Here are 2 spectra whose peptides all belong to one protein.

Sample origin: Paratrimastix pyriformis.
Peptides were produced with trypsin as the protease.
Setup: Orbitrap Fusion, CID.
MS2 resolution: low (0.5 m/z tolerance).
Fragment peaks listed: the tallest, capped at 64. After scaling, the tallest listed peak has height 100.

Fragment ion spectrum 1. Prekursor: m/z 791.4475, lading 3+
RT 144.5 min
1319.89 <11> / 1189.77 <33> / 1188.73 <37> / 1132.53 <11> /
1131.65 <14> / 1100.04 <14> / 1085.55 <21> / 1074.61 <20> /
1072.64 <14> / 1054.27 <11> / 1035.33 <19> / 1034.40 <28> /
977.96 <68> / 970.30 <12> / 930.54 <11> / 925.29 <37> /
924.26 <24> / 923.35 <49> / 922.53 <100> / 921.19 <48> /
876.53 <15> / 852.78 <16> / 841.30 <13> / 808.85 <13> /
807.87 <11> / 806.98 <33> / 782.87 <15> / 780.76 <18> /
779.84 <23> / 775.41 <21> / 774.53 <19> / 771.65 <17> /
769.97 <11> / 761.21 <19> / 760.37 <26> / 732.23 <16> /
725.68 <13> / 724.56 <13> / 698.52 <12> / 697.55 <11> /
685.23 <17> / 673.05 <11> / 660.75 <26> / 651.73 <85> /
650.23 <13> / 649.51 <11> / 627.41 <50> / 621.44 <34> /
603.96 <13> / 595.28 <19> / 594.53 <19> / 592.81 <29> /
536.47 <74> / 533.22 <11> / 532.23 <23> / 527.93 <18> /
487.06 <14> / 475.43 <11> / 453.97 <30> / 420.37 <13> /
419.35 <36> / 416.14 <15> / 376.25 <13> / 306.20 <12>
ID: [TMT6plex]-VVAQPTVM[Oxidation]IGGSNIDLLLMR
Confidence: very strong
Interpreted peaks:
m/z 306.20: y(2)
m/z 419.35: y(3)
m/z 420.37: y(3) M+1
m/z 532.23: y(4)
m/z 533.22: y(4) M+1
m/z 536.47: b(8)^2+
m/z 621.44: b(10)^2+
m/z 627.41: b(4)
m/z 650.23: b(11)^2+
m/z 651.73: y(12)^2+
m/z 724.56: b(5)
m/z 760.37: y(6)
m/z 774.53: y(14)^2+
m/z 806.98: b(14)^2+
m/z 921.19: b(16)^2+
m/z 977.96: b(17)^2+
m/z 1034.40: b(18)^2+
m/z 1074.61: y(9)
m/z 1100.04: b(19)^2+
m/z 1131.65: y(10)
m/z 1132.53: y(10) M+1
m/z 1188.73: y(11)
m/z 1189.77: y(11) M+1

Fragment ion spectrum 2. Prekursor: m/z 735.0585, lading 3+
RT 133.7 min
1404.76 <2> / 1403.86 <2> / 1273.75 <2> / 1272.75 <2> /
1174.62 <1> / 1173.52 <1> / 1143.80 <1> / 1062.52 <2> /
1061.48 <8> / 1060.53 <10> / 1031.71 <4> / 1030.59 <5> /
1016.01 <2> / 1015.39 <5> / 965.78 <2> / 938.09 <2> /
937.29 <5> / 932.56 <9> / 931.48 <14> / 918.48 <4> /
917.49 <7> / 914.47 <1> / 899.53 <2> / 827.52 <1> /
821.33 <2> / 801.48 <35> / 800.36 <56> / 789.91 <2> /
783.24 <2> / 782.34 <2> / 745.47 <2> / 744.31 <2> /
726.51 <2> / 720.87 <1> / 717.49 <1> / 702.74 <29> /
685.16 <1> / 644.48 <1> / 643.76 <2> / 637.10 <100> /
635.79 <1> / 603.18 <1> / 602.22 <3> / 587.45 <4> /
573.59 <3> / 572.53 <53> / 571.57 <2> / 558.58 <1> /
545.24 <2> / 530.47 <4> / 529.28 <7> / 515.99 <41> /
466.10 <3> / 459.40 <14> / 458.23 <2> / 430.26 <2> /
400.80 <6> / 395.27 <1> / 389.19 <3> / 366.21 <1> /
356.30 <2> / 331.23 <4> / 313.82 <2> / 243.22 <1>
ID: [TMT6plex]-EVAPYQLIEMPTGDVGVR
Confidence: very strong
Interpreted peaks:
m/z 400.80: y(8)^2+
m/z 458.23: b(2)
m/z 459.40: b(6)^2+
m/z 466.10: y(9)^2+
m/z 515.99: b(7)^2+
m/z 529.28: b(3)
m/z 572.53: b(8)^2+
m/z 587.45: y(11)^2+
m/z 602.22: y(6)
m/z 603.18: y(6) M+1
m/z 637.10: b(9)^2+
m/z 643.76: y(12)^2+
m/z 702.74: b(10)^2+
m/z 800.36: y(8)
m/z 917.49: b(6)
m/z 918.48: b(6) M+1
m/z 931.48: y(9)
m/z 932.56: y(9) M+1
m/z 937.29: b(15)^2+
m/z 1030.59: b(7)
m/z 1031.71: b(7) M+1
m/z 1060.53: y(10)
m/z 1061.48: y(10) M+1
m/z 1272.75: b(9)
m/z 1403.86: b(10)
m/z 1404.76: b(10) M+1

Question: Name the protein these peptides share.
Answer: 97 kDa heat shock protein (PAPYR_1497, A0ABQ8UTH8).

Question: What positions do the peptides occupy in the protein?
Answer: EVAPYQLIEMPTGDVGVR (96-113), VVAQPTVMIGGSNIDLLLMR (236-255).

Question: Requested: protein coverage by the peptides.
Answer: covered=38; length=964 residues; coverage=4%